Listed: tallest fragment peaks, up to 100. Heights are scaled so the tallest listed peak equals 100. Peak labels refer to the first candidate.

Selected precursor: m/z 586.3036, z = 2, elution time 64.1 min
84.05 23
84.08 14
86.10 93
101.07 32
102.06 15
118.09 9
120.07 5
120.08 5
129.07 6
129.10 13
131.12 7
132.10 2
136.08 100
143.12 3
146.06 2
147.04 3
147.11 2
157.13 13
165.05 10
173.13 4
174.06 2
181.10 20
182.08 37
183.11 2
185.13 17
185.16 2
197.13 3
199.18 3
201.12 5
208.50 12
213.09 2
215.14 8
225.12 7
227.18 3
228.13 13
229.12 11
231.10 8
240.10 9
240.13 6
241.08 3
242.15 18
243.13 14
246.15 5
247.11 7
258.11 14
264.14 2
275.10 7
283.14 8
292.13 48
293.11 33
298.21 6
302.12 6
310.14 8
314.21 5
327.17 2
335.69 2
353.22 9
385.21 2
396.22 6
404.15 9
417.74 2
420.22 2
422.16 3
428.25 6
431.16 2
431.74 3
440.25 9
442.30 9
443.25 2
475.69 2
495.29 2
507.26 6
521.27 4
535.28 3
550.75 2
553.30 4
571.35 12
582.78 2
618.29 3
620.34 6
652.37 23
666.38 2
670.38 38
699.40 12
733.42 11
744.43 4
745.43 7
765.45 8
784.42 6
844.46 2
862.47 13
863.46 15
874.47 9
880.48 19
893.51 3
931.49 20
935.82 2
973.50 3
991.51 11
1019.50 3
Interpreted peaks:
182.08,y1
310.14,y2
880.48,y7
292.13,b2
420.22,b3
507.26,b4
620.34,b5
733.42,b6
862.47,b7
431.74,b7++
293.11,y2-NH3
422.16,y3-NH3
863.46,y7-NH3
991.51,y8-NH3
275.10,b2-NH3
844.46,b7-H2O
973.50,b8-NH3
264.14,a2
173.13,int(SL-CO)
183.11,int(SL-H2O)
199.18,int(LL-CO)
201.12,int(SL)
215.14,int(LE-CO)
225.12,int(LE-H2O)
227.18,int(LL)
240.10,int(EQ-H2O)
243.13,int(LE)
258.11,int(EQ)
314.21,int(SLL)
442.30,int(KSLL)
443.25,int(SLLE)
84.05,immonium E-H2O
84.08,immonium K-NH3
86.10,immonium L/I
101.07,immonium Q
102.06,immonium E
136.08,immonium Y
Peptide: YQKSLLEQY - confident, 99%
Calculated monoisotopic mass: 1170.5921 Da | Intensity explained: 57% | Backbone bonds with an ion: 7 of 8 | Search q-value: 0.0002 | From protein: Beta-glucuronidase (GUSB, P08236) | Protein's organism: Homo sapiens | Observed mass: 1170.593 Da | Order not shown by the fragments: Y1-Q2

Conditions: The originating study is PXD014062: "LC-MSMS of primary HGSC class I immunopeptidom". Sample: Homo sapiens. Sample conditions: material: ovarian tumor tissue; clinical group: high-grade serous ovarian carcinoma; extract: MHC class I immunoprecipitated peptides (W6/32). Take into account that no protease digestion was applied to these peptides. Recorded on Q Exactive HF.